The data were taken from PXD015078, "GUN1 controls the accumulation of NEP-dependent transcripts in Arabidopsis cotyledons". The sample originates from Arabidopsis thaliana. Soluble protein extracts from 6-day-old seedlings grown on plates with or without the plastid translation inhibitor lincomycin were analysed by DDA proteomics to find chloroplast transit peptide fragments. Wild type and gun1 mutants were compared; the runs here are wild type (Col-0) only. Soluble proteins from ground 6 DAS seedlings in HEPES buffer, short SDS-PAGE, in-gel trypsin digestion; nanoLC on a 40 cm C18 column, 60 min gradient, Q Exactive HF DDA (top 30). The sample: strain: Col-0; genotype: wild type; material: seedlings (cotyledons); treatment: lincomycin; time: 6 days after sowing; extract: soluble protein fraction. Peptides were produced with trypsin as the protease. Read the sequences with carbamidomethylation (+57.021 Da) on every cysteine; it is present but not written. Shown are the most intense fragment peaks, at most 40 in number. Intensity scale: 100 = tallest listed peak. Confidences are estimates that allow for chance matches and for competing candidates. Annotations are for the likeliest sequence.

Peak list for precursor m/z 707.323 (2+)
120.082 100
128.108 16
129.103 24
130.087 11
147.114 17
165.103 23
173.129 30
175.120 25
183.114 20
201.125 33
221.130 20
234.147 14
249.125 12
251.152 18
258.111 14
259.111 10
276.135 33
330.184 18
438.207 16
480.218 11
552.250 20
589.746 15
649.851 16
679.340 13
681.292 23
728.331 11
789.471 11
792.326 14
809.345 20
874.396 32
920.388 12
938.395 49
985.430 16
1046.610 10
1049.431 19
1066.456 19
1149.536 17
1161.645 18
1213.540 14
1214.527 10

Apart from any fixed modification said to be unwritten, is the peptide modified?
Modified: yes (oxidation on M10).

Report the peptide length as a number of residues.
12 residues.

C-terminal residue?
K, that is, lysine.

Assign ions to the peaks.
120.082 imm(F), 129.103 y1-H2O, 130.087 y1-NH3, 147.114 y1, 173.129 a2, 183.114 b2-H2O, 201.125 b2, 221.130 internal TF-CO, 234.147 y2, 249.125 internal TF, 258.111 internal QE, 276.135 internal FQ, 330.184 b3-H2O, 438.207 y4, 552.250 y5, 681.292 y6, 792.326 y7-NH3, 809.345 y7, 874.396 y8-CH4SO, 920.388 y8-H2O, 938.395 y8, 1049.431 y9-NH3, 1066.456 y9

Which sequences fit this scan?
VTFQEQENGM(+15.99)SK [0.99]

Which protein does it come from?
Protein transport protein SEC24 A (SEC24A, Q9SFU0), residues 963 to 974; number of other genes with the same peptide: 1.

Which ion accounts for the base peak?
m/z 120.082 is imm(F): the immonium ion of phenylalanine.